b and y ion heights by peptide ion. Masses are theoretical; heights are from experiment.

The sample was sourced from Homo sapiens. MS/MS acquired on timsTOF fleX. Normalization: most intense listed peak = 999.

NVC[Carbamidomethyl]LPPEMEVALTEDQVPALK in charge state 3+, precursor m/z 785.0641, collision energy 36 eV
```text
770.441(105) <y7>
772.405(419) <y14++>
885.453(476) <y16++>
899.483(114) <y8>
933.979(999) <y17++>
941.422(114) <b8>
990.522(733) <y18++>
1000.531(504) <y9>
1070.464(476) <b9>
1113.615(400) <y10>
1184.652(323) <y11>
1240.570(219) <b11>
```

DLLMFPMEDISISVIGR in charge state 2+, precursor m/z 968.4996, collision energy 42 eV
```text
717.364(880) <b6>
848.404(491) <b7>
959.552(711) <y9>
977.447(406) <b8>
1092.474(999) <b9>
```

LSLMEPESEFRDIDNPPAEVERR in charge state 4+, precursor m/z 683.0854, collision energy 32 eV
```text
534.283(693) <y9++>
856.464(387) <y7>
857.437(999) <y14++>
1021.480(370) <b18++>
1078.522(644) <y18++>
```

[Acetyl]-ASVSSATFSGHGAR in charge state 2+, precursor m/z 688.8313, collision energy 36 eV
```text
832.406(261) <y8>
903.443(681) <y9>
990.475(409) <y10>
1074.485(250) <b11>
1077.507(999) <y11>
1176.576(590) <y12>
```

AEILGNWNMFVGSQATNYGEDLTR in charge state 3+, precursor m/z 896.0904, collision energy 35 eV
```text
853.405(415) <y7>
898.442(999) <b8>
967.448(384) <y8>
1029.482(323) <b9>
1068.496(430) <y9>
1130.508(538) <y20++>
1139.533(768) <y10>
```

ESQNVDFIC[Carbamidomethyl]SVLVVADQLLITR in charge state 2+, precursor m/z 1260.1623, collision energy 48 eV
```text
558.252(859) <b5>
820.347(232) <b7>
933.431(232) <b8>
1028.610(999) <y9>
1127.678(743) <y10>
```

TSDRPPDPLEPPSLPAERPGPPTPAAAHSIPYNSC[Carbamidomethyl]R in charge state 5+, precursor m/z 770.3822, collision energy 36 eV
```text
567.261(489) <y9++>
654.321(448) <b6>
769.348(114) <b7>
772.867(999) <y14++>
821.394(270) <y15++>
866.400(520) <b8>
869.920(552) <y16++>
900.444(510) <b17++>
909.425(510) <y7>
979.484(479) <b9>
996.457(448) <y8>
1025.008(520) <y19++>
1055.532(114) <b20++>
1108.527(323) <b10>
```

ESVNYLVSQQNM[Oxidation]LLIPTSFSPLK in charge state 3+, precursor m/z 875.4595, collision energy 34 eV
```text
593.257(864) <b5>
805.409(364) <b7>
876.483(419) <y8>
892.441(824) <b8>
910.485(891) <y16++>
960.019(999) <y17++>
989.567(715) <y9>
1016.561(513) <y18++>
1020.500(756) <b9>
1102.651(364) <y10>
1362.770(203) <y12>
```

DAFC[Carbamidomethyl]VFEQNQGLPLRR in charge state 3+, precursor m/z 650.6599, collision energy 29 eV
```text
728.905(145) <y12++>
808.920(145) <y13++>
888.430(999) <b15++>
917.973(405) <y15++>
953.564(159) <y8>
997.408(333) <b8>
1111.451(536) <b9>
```

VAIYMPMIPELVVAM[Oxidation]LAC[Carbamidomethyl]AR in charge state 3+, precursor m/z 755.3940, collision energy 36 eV
```text
843.941(716) <y15++>
907.449(135) <y8>
909.461(999) <y16++>
919.478(283) <b8>
1006.517(364) <y9>
1119.601(648) <y10>
1145.573(446) <b10>
```